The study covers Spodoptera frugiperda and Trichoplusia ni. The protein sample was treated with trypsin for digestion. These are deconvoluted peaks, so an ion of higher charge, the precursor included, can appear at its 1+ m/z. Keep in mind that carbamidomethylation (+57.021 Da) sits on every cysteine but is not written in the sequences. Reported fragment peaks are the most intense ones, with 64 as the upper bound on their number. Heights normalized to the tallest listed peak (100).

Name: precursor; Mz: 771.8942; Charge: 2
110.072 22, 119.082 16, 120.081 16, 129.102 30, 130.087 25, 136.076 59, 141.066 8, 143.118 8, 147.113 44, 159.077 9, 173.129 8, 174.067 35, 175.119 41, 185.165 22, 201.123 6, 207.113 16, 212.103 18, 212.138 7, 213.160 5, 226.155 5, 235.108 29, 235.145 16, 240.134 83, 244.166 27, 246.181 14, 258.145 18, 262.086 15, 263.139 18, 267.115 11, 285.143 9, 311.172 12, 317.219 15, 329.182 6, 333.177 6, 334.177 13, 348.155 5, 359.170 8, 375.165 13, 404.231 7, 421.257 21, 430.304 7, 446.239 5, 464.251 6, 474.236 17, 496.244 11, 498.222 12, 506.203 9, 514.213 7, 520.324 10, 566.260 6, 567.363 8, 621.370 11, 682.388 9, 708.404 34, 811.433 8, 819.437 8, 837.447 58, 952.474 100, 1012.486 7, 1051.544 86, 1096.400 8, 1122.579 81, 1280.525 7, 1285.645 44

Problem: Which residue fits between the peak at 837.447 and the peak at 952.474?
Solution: The peaks are 115.027 apart, matching aspartate (D) with residue mass 115.027.

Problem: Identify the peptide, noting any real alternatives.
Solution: GTVYAVDESTVFVR
Certainty: near certain

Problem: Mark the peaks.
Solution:
952.474,y8
1051.544,y9
240.134,b3-H2O
1122.579,y10
136.076,Imm-Y
837.447,y7
1285.645,y11
175.119,y1
708.404,y6
235.108,internal-YA
421.257,y3
258.145,b3
263.139,internal-VY
474.236,b5-H2O
120.081,Imm-F
207.113,internal-YA-CO
235.145,internal-VY-CO
334.177,internal-VYA
621.370,y5
520.324,y4
159.077,b2
173.129,internal-TV-CO
141.066,b2-H2O
819.437,y7-H2O
404.231,y3-NH3
201.123,internal-TV

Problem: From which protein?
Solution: Protein Skeletor, isoforms B/C isoform X1 (LOC118270244, A0A9R0D688, Spodoptera frugiperda), residues 54 to 67; the same sequence is also encoded elsewhere (other genes: 2).

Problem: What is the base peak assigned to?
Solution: The peak at m/z 952.474 comes from y8, that is, the last 8 residues (DESTVFVR), charge 1+.